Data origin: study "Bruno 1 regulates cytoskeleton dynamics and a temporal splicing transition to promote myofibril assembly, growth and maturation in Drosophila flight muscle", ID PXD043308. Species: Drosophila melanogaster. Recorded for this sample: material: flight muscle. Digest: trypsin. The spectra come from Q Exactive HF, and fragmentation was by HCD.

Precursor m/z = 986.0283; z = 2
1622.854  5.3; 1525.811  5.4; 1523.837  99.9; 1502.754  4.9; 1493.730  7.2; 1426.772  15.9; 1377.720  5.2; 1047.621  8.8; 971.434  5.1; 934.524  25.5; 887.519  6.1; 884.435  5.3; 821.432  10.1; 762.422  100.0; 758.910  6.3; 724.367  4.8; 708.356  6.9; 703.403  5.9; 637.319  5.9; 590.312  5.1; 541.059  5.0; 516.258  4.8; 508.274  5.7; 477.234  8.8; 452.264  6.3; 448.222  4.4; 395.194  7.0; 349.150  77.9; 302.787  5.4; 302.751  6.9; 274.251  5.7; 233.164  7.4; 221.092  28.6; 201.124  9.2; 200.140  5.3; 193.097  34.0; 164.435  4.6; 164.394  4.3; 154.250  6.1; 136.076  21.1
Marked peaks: imm(Y) (136.076) | a2 (193.097) | b2 (221.092) | b3 (349.150) | internal PPAE (395.194) | b4 (448.222) | y4 (477.234) | internal PPAEI (508.274) | y5 (590.312) | internal PPAEIE (637.319) | y6 (703.403) | y14++ (762.422) | y8 (887.519) | y13 (1426.772) | y14 (1523.837)
Proposed peptide: GYQVPPAEIEALLLTNDK
Match confidence: high
Modified residues: none
Formula: C89H143N21O29
Precursor error: +3.0 ppm
Matched intensity: 71%
Protein match: Luciferin 4-monooxygenase (Dmel\CG6178, Q9VCC6)
Organism: Drosophila melanogaster